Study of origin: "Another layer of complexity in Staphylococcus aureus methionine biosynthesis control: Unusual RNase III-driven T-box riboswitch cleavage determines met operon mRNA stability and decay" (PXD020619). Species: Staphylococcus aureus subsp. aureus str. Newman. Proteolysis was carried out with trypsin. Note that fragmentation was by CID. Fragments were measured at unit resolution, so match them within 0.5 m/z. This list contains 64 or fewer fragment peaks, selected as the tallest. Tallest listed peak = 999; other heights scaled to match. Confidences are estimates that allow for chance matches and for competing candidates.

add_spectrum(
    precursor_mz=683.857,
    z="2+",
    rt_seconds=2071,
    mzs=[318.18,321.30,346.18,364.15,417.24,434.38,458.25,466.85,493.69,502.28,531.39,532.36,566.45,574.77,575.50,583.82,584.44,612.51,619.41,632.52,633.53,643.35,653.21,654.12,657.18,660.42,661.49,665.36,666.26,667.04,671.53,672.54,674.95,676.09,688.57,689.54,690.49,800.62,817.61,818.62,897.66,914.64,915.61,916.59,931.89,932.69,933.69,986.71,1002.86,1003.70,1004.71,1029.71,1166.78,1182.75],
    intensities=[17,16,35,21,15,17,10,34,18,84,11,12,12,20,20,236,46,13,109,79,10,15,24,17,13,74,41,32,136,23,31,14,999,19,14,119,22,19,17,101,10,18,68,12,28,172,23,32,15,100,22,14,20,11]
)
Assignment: EAYANEGPTLK(+8.01)R(+10.01) (confidence 99%)
Chemical formula: C46[13C]12H93N11[15N]6O20 | Calculated mass: 1365.7007 Da | Explained intensity: 74% | Bonds covered: 8 of 11 | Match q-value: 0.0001 | Species: Staphylococcus aureus | Observed mass: 1365.699 Da | Stretches of unproven order: P8-K11
Interpreted peaks:
* 346.18 = b3-H2O+
* 364.15 = b3+
* 466.85 = y8++
* 502.28 = y9++
* 583.82 = y10++
* 619.41 = y11++
* 632.52 = y5+
* 633.53 = y5+ isotope
* 660.42 = b6-H2O+
* 671.53 = y6-H2O+
* 674.95 = precursor-H2O++
* 689.54 = y6+
* 690.49 = y6+ isotope
* 818.62 = y7+
* 932.69 = y8+
* 933.69 = y8+ isotope
* 986.71 = y9-NH3+
* 1003.70 = y9+
* 1004.71 = y9+ isotope
* 1182.75 = b11+